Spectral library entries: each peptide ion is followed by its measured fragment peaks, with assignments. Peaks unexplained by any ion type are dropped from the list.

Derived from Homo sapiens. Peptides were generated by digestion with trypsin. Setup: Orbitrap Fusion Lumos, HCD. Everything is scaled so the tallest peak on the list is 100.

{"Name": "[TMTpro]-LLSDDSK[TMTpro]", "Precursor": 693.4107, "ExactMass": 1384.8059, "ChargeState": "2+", "ms2": [[305.214, 50, "whole tag"], [390.304, 31, "a1"], [418.298, 100, "b1"], [451.320, 59, "y1"], [503.387, 7, "a2"], [531.382, 56, "b2"], [538.352, 91, "y2"], [618.414, 20, "b3"], [635.367, 6, "y3-H2O"], [653.378, 61, "y3"], [684.404, 21, "parent-H2O²⁺"], [733.441, 51, "b4"], [768.405, 18, "y4"], [848.467, 79, "b5"], [855.437, 68, "y5"], [935.497, 22, "b6"], [950.510, 6, "y6-H2O"], [968.520, 80, "y6"]]}
ID confidence: 0.99

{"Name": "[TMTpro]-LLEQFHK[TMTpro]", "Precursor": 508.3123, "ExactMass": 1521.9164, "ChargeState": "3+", "ms2": [[110.071, 42, "immonium H"], [120.081, 56, "immonium F"], [285.135, 5, "FH internal"], [294.693, 52, "y2²⁺"], [305.214, 24, "whole tag"], [368.227, 10, "y3²⁺"], [390.304, 7, "a1"], [418.299, 44, "b1"], [423.744, 6, "y4-NH3²⁺"], [451.320, 100, "y1"], [502.638, 4, "parent-NH3³⁺"], [531.383, 46, "b2"], [553.320, 5, "y6²⁺"], [588.380, 57, "y2"], [632.431, 5, "a3"], [660.426, 62, "b3"], [735.448, 18, "y3"], [760.489, 10, "a4"], [788.484, 57, "b4"], [907.558, 12, "a5"], [935.553, 23, "b5"], [992.549, 5, "y5"], [1105.633, 4, "y6"]]}
ID confidence: 0.99

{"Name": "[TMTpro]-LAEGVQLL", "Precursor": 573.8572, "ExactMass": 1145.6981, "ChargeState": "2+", "ms2": [[157.097, 2, "GV internal"], [214.155, 5, "QL-CO internal"], [228.134, 4, "VQ internal"], [242.150, 3, "QL internal"], [245.186, 14, "y2"], [285.156, 1, "GVQ internal"], [305.215, 2, "whole tag"], [355.234, 6, "y3-H2O"], [373.245, 1, "y3"], [390.303, 3, "a1"], [418.299, 15, "b1"], [489.336, 18, "b2"], [590.383, 2, "a3"], [618.379, 17, "b3"], [647.405, 1, "a4"], [657.390, 2, "b4-H2O"], [675.400, 100, "b4"], [746.473, 13, "a5"], [756.457, 2, "b5-H2O"], [774.468, 52, "b5"], [874.532, 5, "a6"], [902.526, 32, "b6"]]}
ID confidence: 0.99

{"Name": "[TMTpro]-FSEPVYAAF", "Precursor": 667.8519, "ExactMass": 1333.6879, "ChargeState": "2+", "ms2": [[115.087, 3, "AA-CO internal"], [120.081, 8, "immonium F"], [136.076, 73, "immonium Y"], [143.082, 2, "AA internal"], [166.086, 17, "y1"], [169.134, 8, "PV-CO internal"], [197.128, 4, "PV internal"], [207.113, 9, "YA-CO internal"], [235.108, 11, "YA internal"], [237.123, 11, "y2"], [305.214, 2, "whole tag"], [306.145, 3, "YAA internal"], [308.160, 1, "y3"], [360.192, 2, "PVY internal"], [424.288, 1, "a1"], [431.229, 1, "PVYA internal"], [452.283, 10, "b1"], [521.304, 2, "b2-H2O"], [539.315, 7, "b2"], [640.363, 5, "a3"], [650.347, 6, "b3-H2O"], [765.410, 11, "b4"], [836.483, 14, "a5"], [846.468, 6, "b5-H2O"], [864.478, 100, "b5"], [999.545, 3, "a6"], [1027.540, 9, "b6"], [1098.577, 2, "b7"]]}
ID confidence: 0.99